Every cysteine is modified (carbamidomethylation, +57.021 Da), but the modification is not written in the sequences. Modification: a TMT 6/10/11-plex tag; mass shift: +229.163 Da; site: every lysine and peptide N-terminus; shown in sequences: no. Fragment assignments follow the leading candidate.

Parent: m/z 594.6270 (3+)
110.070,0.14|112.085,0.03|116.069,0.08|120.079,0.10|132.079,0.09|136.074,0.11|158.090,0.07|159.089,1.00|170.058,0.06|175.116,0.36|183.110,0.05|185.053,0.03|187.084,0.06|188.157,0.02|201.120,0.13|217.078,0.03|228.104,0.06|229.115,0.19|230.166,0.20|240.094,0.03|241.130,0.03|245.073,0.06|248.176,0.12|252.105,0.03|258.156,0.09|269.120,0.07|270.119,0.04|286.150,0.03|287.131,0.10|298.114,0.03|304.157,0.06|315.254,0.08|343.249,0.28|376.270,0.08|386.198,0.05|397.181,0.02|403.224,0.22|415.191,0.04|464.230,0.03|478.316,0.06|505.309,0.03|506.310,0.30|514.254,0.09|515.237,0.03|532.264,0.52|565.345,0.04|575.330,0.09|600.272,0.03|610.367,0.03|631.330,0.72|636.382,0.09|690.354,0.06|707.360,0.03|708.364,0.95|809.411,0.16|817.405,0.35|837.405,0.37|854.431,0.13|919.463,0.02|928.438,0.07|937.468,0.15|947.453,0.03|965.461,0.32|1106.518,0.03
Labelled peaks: 175.116 is y1 +R; 304.157 is y2 +E; 403.224 is y3 +V; 532.264 is y4 +E; 631.330 is y5 +V; 817.405 is y6 +W; 397.181 is y9+++ +DEQ; 343.249 is b1 +L; 506.310 is b2 +Y; 708.364 is b4 +SD; 837.405 is b5 +E; 965.461 is b6 +Q; 158.090 is y1-NH3; 287.131 is y2-NH3; 386.198 is y3-NH3; 514.254 is y4-H2O; 515.237 is y4-NH3; 928.438 is y7-NH3; 464.230 is y7-H2O++; 575.330 is b3-H2O; 690.354 is b4-H2O; 947.453 is b6-H2O; 315.254 is a1; 478.316 is a2; 565.345 is a3; 809.411 is a5; 937.468 is a6; 201.120 is internal VE-CO; 217.078 is internal DE-CO; 229.115 is internal VE; 245.073 is internal DE; 258.156 is internal WV-CO; 286.150 is internal WV; 415.191 is internal WVE; 112.085 is imm R-NH3; 136.074 is imm Y; 159.089 is imm W; 230.166 is tag ion
Call: LYSDEQWVEVER
Assignment confidence: 99%
Elemental formula: C77[13C]4H121N18[15N]O26 | Monoisotopic mass: 1780.8835 Da | Error: -13.6 ppm | Bond coverage: 11 of 11 | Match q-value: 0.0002 | Measured neutral mass: 1780.859 Da | Order taken from the database: none

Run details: The biological material was derived from Mus musculus. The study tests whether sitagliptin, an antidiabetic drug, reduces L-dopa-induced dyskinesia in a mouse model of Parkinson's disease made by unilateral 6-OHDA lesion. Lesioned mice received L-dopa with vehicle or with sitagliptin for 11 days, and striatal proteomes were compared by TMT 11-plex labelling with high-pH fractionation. Conditions of this sample: run type: fraction series; material: striatum; mixed conditions: vehicle + L-dopa and sitagliptin + L-dopa; fraction: fraction 03. Proteins were digested with trypsin. Setup: Orbitrap Exploris 240, HCD.